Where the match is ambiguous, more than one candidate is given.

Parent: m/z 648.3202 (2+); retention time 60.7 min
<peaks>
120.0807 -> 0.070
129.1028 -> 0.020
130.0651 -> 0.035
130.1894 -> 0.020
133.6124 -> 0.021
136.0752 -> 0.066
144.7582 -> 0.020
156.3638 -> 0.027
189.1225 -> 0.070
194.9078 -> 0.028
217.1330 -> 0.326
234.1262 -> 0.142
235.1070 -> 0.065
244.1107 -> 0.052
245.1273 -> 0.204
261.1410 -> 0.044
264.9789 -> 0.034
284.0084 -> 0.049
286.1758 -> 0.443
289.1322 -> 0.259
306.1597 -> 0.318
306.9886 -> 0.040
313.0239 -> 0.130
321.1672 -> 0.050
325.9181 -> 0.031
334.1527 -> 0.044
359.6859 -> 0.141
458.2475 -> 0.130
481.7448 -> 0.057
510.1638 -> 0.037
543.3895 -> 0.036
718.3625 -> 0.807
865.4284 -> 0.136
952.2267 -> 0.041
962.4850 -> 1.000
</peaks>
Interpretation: WFPFPYPWR 98%
Modifications: none | Precursor mass error: -2.2 ppm | Intensity explained: 66% | Protein: Bombesin receptor-activated protein C6orf89 (C6orf89, Q6UWU4) | Location: 225-233 | Precursor neutral mass: 1294.626 Da | Residues whose order the peaks leave open: W1-F2, P5-Y6, P7-R9
Marked peaks: 120.0807: immonium F | 136.0752: immonium Y | 217.1330: int. FP-CO | 245.1273: int. FP | 306.1597: a2 | 334.1527: b2 | 359.6859: y5++ | 458.2475: y3 | 481.7448: y7++ | 718.3625: y5 | 865.4284: y6 | 962.4850: y7

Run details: Species: Homo sapiens. Proteins were subjected to digestion with trypsin. The fragments were produced by HCD.